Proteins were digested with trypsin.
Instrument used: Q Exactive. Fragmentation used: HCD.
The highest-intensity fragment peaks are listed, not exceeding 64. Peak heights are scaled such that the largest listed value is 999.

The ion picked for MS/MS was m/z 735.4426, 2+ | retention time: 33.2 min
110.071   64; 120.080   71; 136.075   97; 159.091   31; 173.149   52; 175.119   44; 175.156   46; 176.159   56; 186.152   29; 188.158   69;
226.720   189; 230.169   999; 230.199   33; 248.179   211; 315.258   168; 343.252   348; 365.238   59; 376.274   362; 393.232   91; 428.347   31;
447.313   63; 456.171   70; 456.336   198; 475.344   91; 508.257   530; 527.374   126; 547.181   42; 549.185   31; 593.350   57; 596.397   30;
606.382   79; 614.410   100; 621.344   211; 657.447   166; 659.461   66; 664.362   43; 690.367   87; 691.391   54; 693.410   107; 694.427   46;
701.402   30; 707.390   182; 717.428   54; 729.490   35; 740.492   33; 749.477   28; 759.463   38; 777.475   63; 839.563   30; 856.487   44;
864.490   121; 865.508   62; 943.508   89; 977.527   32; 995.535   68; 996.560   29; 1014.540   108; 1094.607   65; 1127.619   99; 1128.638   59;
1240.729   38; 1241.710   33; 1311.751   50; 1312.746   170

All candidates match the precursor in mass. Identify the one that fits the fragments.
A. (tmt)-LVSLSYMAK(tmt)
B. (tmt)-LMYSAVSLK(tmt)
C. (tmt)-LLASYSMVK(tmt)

Candidate C: (tmt)-LLASYSMVK(tmt). Matched b and y ions stand at 6 for A, 5 for B and 16 for C.

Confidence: confident, 99%
Interpreted peaks:
376.274	y1
475.344	y2
606.382	y3
693.410	y4
856.487	y5
943.508	y6
1014.540	y7
1127.619	y8
343.252	b1
456.336	b2
527.374	b3
614.410	b4
777.475	b5
864.490	b6
995.535	b7
1094.607	b8
596.397	b4-H2O
759.463	b5-H2O
977.527	b7-H2O
315.258	a1
428.347	a2
749.477	a5
136.075	imm Y
230.169	intact tag
865.508	b6 13C
1128.638	y8 13C